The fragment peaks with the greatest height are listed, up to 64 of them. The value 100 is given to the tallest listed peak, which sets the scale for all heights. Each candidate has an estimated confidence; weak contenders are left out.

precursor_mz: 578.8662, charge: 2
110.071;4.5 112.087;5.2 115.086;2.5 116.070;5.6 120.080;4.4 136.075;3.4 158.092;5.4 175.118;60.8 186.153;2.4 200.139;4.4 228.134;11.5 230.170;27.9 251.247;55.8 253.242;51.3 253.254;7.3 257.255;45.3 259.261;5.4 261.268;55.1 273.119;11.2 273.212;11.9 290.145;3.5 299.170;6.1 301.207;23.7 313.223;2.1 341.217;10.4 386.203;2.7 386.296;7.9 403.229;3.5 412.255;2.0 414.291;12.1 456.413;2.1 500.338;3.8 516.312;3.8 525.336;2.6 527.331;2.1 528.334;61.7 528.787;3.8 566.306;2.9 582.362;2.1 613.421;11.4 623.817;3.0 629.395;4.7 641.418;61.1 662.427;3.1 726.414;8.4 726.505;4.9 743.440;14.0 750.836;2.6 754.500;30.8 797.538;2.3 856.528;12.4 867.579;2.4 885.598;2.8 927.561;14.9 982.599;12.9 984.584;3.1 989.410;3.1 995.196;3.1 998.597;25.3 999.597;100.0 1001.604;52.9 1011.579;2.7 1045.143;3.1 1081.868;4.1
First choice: (tmt)-AINLLIDR
Probability: 0.99
PTMs: a TMT 6/10/11-plex tag on the N-terminus
Elemental formula: C49[13C]4H94N13[15N]O14
Precursor error: -0.0 ppm
Matched intensity: 44%
Cleavages seen: 7 of 7
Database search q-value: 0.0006
Neutral mass: 1155.718 Da
Residues the ladder does not order: none
Peak identities:
110.071;4.5[?] 112.087;5.2[imm. R-NH3] 115.086;2.5[?] 116.070;5.6[?] 120.080;4.4[?] 136.075;3.4[?] 158.092;5.4[y1-NH3] 175.118;60.8[y1] 186.153;2.4[?] 200.139;4.4[?] 228.134;11.5[?] 230.170;27.9[intact tag] 251.247;55.8[?] 253.242;51.3[?] 253.254;7.3[?] 257.255;45.3[?] 259.261;5.4[?] 261.268;55.1[?] 273.119;11.2[y2-NH3] 273.212;11.9[a1] 290.145;3.5[y2] 299.170;6.1[?] 301.207;23.7[b1] 313.223;2.1[?] 341.217;10.4[internal INL] 386.203;2.7[y3-NH3] 386.296;7.9[a2] 403.229;3.5[y3] 412.255;2.0[?] 414.291;12.1[b2] 456.413;2.1[?] 500.338;3.8[a3] 516.312;3.8[y4] 525.336;2.6[?] 527.331;2.1[?] 528.334;61.7[b3] 528.787;3.8[?] 566.306;2.9[?] 582.362;2.1[?] 613.421;11.4[a4] 623.817;3.0[?] 629.395;4.7[y5] 641.418;61.1[b4] 662.427;3.1[?] 726.414;8.4[y6-NH3] 726.505;4.9[a5] 743.440;14.0[y6] 750.836;2.6[?] 754.500;30.8[b5] 797.538;2.3[?] 856.528;12.4[y7] 867.579;2.4[b6] 885.598;2.8[?] 927.561;14.9[?] 982.599;12.9[?] 984.584;3.1[?] 989.410;3.1[?] 995.196;3.1[?] 998.597;25.3[?] 999.597;100.0[?] 1001.604;52.9[?] 1011.579;2.7[?] 1045.143;3.1[?] 1081.868;4.1[?]

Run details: Taxon: Mytilus galloprovincialis. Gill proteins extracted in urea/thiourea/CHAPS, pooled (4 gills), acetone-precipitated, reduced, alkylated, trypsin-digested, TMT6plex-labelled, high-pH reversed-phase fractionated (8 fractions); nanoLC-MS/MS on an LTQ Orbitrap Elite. The peptides result from digestion with trypsin. Instrument used: LTQ Orbitrap Elite.